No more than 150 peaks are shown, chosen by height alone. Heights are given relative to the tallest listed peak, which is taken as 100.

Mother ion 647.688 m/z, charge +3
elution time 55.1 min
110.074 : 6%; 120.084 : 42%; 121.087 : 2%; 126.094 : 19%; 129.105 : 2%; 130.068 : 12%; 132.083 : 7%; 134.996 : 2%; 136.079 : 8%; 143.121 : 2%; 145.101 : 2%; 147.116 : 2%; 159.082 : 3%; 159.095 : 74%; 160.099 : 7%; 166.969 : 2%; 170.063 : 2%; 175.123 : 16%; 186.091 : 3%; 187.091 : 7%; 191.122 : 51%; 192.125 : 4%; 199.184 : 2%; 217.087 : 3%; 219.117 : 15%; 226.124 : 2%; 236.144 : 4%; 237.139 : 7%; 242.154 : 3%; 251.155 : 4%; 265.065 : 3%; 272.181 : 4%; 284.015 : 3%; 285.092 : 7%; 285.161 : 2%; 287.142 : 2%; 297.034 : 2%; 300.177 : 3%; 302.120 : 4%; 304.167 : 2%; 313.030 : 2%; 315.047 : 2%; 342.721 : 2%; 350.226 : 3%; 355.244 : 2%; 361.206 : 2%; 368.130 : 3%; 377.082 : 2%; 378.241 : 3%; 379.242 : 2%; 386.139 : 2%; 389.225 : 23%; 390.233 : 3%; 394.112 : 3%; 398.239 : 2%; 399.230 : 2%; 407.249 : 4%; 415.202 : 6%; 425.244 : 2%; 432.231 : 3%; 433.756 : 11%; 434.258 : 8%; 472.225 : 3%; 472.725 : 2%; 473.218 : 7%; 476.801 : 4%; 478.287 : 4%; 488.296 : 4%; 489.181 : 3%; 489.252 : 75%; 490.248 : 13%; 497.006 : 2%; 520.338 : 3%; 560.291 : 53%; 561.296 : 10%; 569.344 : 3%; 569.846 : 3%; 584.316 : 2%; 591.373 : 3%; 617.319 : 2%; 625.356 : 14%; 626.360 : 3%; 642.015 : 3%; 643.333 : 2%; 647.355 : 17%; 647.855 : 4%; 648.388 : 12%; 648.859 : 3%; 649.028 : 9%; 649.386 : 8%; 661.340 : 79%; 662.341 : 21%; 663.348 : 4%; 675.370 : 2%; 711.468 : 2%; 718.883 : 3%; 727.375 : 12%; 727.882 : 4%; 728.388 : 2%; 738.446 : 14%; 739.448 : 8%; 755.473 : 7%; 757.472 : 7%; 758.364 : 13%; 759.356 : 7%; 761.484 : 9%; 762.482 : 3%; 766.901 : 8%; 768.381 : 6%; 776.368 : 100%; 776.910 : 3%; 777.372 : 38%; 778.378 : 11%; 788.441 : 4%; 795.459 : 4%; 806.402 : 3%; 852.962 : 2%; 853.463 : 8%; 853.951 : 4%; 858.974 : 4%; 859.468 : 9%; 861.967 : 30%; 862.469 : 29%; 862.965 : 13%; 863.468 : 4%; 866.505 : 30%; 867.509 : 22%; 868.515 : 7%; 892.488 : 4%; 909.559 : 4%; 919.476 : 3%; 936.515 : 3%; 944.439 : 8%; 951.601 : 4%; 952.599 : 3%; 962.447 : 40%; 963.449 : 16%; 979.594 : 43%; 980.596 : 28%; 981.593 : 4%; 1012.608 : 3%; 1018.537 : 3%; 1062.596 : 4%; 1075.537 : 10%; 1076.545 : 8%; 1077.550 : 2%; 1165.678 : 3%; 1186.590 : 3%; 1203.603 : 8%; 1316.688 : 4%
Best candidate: (+42.01)-GKKIRLQIWDTAGQER (confidence 80%)
Ion assignments: y2 at 304.167, precursor-NH3^3+ at 642.015, y7 at 776.368, y7 isotope at 777.372, y7 2nd isotope at 778.378, y8-H2O at 944.439, y8 at 962.447, y8 isotope at 963.449, y9 at 1075.537, y9 isotope at 1076.545, y9 2nd isotope at 1077.550

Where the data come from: Species of origin: Homo sapiens. Proteins were digested with trypsin. Fragmentation = HCD.